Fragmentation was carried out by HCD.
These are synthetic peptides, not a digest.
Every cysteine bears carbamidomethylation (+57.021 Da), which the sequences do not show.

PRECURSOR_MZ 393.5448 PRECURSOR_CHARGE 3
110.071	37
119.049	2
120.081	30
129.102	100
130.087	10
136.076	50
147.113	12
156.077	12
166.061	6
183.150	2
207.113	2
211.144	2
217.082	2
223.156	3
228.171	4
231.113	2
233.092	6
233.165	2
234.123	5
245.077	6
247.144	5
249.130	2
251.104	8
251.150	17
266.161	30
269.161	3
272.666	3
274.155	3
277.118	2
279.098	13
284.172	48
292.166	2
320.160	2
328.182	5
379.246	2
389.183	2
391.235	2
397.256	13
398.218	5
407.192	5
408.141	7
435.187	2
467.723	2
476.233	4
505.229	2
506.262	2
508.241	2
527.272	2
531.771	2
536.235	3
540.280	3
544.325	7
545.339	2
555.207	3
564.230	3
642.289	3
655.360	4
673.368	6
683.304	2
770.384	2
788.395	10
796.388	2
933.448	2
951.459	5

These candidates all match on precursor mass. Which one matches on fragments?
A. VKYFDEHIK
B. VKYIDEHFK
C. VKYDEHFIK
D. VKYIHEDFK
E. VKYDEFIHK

E, which is VKYDEFIHK.

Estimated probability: 0.99
Annotation: 147.11 (y1 +K) | 284.17 (y2 +H) | 397.26 (y3 +I) | 544.33 (y4 +F) | 272.67 (y4²⁺) | 673.37 (y5 +E) | 788.40 (y6 +D) | 951.46 (y7 +Y) | 476.23 (y7²⁺) | 540.28 (y8²⁺ +K) | 228.17 (b2 +VK) | 391.24 (b3 +Y) | 506.26 (b4 +D) | 129.10 (y1-H2O) | 130.09 (y1-NH3) | 266.16 (y2-H2O) | 379.25 (y3-H2O) | 655.36 (y5-H2O) | 328.18 (y5-H2O²⁺) | 770.38 (y6-H2O) | 933.45 (y7-H2O) | 467.72 (y7-NH3²⁺) | 531.77 (y8-NH3²⁺) | 211.14 (b2-NH3) | 217.08 (int DE-CO) | 223.16 (int IH-CO) | 245.08 (int DE) | 251.10 (int YD-CO) | 251.15 (int IH) | 277.12 (int EF) | 279.10 (int YD) | 292.17 (int KY) | 398.22 (int FIH) | 407.19 (int KYD) | 408.14 (int YDE) | 505.23 (int DEFI) | 536.24 (int KYDE) | 555.21 (int YDEF) | 110.07 (H immonium) | 120.08 (F immonium) | 136.08 (Y immonium)